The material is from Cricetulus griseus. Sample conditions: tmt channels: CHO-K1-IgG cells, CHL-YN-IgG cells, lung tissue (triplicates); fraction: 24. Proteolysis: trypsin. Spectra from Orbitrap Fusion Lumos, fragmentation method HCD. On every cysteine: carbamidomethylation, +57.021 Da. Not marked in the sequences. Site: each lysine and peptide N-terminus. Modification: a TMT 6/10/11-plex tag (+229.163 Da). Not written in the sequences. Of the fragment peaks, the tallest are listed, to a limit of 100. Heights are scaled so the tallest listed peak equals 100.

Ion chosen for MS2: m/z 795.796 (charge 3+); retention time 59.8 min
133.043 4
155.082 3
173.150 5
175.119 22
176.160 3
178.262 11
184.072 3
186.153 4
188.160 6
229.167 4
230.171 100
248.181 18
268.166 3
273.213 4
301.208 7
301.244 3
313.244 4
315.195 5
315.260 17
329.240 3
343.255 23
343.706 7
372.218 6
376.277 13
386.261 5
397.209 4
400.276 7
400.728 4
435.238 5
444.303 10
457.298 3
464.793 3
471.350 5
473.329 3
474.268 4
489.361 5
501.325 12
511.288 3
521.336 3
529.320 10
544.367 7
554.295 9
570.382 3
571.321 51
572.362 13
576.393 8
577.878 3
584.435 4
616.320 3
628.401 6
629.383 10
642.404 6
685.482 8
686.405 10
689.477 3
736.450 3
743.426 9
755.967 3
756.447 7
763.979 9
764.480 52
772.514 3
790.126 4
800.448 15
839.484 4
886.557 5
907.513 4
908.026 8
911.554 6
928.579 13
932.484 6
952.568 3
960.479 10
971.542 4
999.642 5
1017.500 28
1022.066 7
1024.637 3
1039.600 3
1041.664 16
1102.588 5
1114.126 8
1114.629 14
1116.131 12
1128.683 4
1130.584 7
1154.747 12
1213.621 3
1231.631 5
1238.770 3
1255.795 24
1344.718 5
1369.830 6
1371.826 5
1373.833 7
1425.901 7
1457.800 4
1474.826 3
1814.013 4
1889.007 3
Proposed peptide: LTGAGGGGCGITLLKPGLER 99%
Molecular formula: C98[13C]8H183N27[15N]2O30S
Matched intensity: 62%
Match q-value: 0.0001
Residues the ladder does not order: G17-E19
Annotated peaks: cleaved tag (230.171) | y(5) (571.321) | b(10) (1017.500) | y(9) (1255.795) | b(1) (343.255) | y(1) (175.119) | a(1) (315.260) | y(7) (1041.664) | b(8) (800.448) | b(4) (572.362) | y(6) (928.579) | b(3) (501.325) | y(8) (1154.747) | b(6) (686.405) | b(2) (444.303) | b(5) (629.383) | b(9) (960.479) | y(5)-NH3 (554.295) | b(7) (743.426) | int(TLLK) (685.482) | b(15)^2 (908.026) | b(11) (1130.584) | y(11) (1425.901) | y(19)^2 (1022.066) | a(4) (544.367) | y(9)^2 (628.401) | a(9) (932.484) | y(6)-NH3 (911.554) | b(12) (1231.631) | int(LK) (471.350) | b(13) (1344.718) | a(11) (1102.588) | y(16)^2 (907.513) | b(14) (1457.800) | imm. C(cam) (133.043) | y(18)^2 (971.542) | int(PGLE) (397.209) | y(16) (1814.013) | parent-NH3^3 (790.126) | int(LLK) (584.435) | y(4) (474.268) | y(7)^2 (521.336) | y(8)^2 (577.878) | int(PG) (155.082) | b(12)-H2O (1213.621) | y(6)^2 (464.793) | int(PGL) (268.166) | y(9)-NH3 (1238.770) | a(3) (473.329) | y(7)-NH3 (1024.637)
Apparently also in the isolation window: AVELNM[+15.9949]ISLK [z=2] - y(1) (376.277) | b(2) (400.276) | y(2) (489.361) | b(3) (529.320) | y(3) (576.393) | b(4) (642.404) | y(4) (689.477) | b(5) (756.447)